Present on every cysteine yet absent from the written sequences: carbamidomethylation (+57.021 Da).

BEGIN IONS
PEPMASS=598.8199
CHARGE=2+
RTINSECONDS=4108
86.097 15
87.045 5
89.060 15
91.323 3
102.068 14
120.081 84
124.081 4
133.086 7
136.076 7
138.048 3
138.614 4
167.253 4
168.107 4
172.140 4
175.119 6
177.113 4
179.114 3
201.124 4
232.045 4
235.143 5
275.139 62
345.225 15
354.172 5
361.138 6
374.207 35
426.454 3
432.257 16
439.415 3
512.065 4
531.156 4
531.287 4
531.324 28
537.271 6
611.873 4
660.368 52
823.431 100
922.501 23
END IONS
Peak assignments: y(1) +R = 175.119, y(3) +GL = 345.225, y(4) +S = 432.257, y(5) +V = 531.324, y(6) +E = 660.368, y(7) +Y = 823.431, y(8) +V = 922.501, b(2) +(+27.99)-VF = 275.139, b(3) +V = 374.207, b(4) +Y = 537.271, imm. L/I = 86.097, imm. F = 120.081, imm. Y = 136.076
ID: (+27.99)-VFVYEVSGLR (confidence 85%)
Theoretical neutral mass: 1195.6237 Da; Intensity explained: 79%; Bond coverage: 7 of 9; Protein: Phycobilisome 8.9 kDa linker polypeptide, phycocyanin-associated, rod (cpcD, P73202); Protein positions: 19-28; Organism: Synechocystis sp.

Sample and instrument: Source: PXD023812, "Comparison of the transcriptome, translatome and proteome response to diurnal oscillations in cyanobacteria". Biological source: Synechocystis sp. PCC 6803 substr. GT-I. Experimental condition: strain: PCC 6803 substrain GT-I; material: cells; medium: BG-11; setting: turbidostat photobioreactor, artificial day-night light regime, 7% CO2. enzyme=trypsin. Instrument: Q Exactive HF, HCD.